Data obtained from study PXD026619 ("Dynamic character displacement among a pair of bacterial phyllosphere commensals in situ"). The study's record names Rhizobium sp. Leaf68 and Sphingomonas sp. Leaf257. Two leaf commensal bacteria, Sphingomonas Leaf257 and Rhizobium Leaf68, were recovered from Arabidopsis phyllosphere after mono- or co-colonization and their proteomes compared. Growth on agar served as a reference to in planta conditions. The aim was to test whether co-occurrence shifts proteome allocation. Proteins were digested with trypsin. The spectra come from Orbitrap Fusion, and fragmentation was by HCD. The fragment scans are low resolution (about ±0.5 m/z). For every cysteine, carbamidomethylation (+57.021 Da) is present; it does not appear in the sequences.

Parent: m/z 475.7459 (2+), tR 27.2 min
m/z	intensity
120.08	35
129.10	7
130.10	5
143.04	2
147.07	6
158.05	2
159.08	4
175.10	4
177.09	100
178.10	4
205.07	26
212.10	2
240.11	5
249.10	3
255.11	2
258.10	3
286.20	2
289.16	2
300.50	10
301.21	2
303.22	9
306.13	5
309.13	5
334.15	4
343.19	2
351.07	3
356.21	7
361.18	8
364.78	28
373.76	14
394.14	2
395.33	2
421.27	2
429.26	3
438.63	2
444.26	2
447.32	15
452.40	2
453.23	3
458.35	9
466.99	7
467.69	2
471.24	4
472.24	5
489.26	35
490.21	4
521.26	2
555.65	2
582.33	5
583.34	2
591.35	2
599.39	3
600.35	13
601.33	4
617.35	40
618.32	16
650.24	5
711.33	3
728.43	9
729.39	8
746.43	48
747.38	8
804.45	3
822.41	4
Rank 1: GFEQWRK
Confidence in the match: confident, 99%
Modifications: none
Chemical formula: C44H63N13O11
Theoretical neutral mass: 949.4770 Da
Mass error: +0.3 ppm
Backbone bonds with an ion: 6 of 6
Neutral mass: 949.477 Da
Annotated peaks:
120.08 → imm(F)
129.10 → y1-H2O
147.07 → y1
159.08 → imm(W)
177.09 → a2
205.07 → b2
303.22 → y2
306.13 → a3
309.13 → y4++
334.15 → b3
364.78 → y5-H2O++
373.76 → y5++
444.26 → b4-H2O
447.32 → y6++
471.24 → y3-H2O
472.24 → y3-NH3
489.26 → y3
490.21 → y3 M+1
600.35 → y4-NH3
601.33 → y4-NH3 M+1
617.35 → y4
618.32 → y4 M+1
728.43 → y5-H2O
746.43 → y5
747.38 → y5 M+1
804.45 → b6